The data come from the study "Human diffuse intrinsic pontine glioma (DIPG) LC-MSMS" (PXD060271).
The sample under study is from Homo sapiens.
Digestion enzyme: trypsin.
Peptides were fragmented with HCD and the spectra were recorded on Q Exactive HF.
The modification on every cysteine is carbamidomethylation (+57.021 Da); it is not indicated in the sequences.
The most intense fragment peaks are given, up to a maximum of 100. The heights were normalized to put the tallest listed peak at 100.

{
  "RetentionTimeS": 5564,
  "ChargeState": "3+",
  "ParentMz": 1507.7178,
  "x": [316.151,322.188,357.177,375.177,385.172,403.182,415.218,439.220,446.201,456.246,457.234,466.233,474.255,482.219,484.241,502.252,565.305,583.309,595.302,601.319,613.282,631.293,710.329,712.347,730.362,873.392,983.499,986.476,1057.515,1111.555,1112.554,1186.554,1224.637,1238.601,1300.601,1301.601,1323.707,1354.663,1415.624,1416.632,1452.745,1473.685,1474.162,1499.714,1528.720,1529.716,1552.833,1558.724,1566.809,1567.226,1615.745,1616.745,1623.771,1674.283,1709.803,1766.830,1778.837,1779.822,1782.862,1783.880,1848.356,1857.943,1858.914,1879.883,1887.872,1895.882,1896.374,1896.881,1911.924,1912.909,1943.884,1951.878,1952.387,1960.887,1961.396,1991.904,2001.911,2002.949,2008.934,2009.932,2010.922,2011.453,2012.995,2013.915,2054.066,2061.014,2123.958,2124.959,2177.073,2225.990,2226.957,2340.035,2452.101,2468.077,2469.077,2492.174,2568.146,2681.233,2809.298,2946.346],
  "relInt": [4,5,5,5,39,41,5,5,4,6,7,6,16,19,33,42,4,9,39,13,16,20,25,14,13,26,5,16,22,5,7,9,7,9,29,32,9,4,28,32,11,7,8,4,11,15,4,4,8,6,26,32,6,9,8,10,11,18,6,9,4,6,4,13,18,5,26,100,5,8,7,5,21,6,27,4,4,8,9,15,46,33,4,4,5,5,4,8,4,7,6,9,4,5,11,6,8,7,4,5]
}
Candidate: VSDTVVEPYNATLSVHQLVENTDETYSIDNEALYDICFR via the M+1 peak
Reliability: 0.45
Close rivals: VSDTVVEPYNATLSVHQLVEN[+0.9840]TDETYSIDNEALYDICFR [0.20]; VSDTVVEPYN[+0.9840]ATLSVHQLVENTDETYSIDNEALYDICFR [0.10]; VSDTVVEPYNATLSVHQ[+0.9840]LVENTDETYSIDNEALYDICFR [0.05]
Protein: Tubulin beta-2A chain (TUBB2A, Q13885)
Location: 175-213
Organism: Homo sapiens
Observed mass: 4520.132 Da (M+1 peak)
Ion assignments (best match):
316.15 int. DTV
322.19 y2
385.17 b4-18
403.18 b4
415.22 int. DTVV
446.20 int. PYNA
456.25 int. LVEN
474.26 a5
482.22 y3
484.24 b5-18
502.25 b5
583.31 b6-18
595.30 y4
601.32 b6
710.33 y5
712.35 b7-18
730.36 b7
873.39 y6
986.48 y7
1057.52 y8
1186.55 y9
1300.60 y10
1301.60 y10 isotope
1415.62 y11
1416.63 y11 isotope
1528.72 y12
1529.72 y12 isotope
1615.75 y13
1616.75 y13 isotope
1895.88 y32^2+
1896.37 y32^2+ isotope
1896.88 b34-18^2+
1951.88 y33-17^2+
1952.39 y33-17^2+ isotope
2009.93 y34^2+
2011.45 b36-17^2+
2468.08 y20
2469.08 y20 isotope